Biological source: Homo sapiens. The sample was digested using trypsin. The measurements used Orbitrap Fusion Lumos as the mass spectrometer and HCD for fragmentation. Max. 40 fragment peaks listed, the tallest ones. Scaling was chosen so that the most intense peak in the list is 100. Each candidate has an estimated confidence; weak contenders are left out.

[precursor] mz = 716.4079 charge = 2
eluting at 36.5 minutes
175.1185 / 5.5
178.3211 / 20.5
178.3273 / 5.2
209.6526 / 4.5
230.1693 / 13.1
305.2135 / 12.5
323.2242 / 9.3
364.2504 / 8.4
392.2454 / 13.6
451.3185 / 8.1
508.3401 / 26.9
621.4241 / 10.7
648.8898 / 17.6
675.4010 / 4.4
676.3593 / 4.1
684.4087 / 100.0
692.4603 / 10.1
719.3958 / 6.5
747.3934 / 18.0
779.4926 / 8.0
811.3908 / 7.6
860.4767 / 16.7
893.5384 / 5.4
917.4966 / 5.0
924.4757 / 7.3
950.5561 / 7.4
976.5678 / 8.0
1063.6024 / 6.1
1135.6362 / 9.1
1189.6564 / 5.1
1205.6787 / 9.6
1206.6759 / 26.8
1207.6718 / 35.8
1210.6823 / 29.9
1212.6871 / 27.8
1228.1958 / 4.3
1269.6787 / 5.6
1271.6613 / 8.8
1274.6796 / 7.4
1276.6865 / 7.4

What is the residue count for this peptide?
8 amino acid residues.

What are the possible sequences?
* (tmtpro)-SM(ox)NSALGK(tmtpro) 99%

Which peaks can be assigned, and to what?
305.2135 [cleaved tag], 364.2504 [a1], 392.2454 [b1], 451.3185 [y1], 508.3401 [y2], 621.4241 [y3], 676.3593 [b4-CH4SO], 684.4087 [precursor-CH4SO++], 692.4603 [y4], 747.3934 [b5-CH4SO], 779.4926 [y5], 811.3908 [b5], 860.4767 [b6-CH4SO], 893.5384 [y6], 917.4966 [b7-CH4SO], 924.4757 [b6], 976.5678 [y7-CH4SO]

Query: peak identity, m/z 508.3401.
At m/z 508.3401 the ion is y2, which denotes the last 2 residues (GK), charge 1+.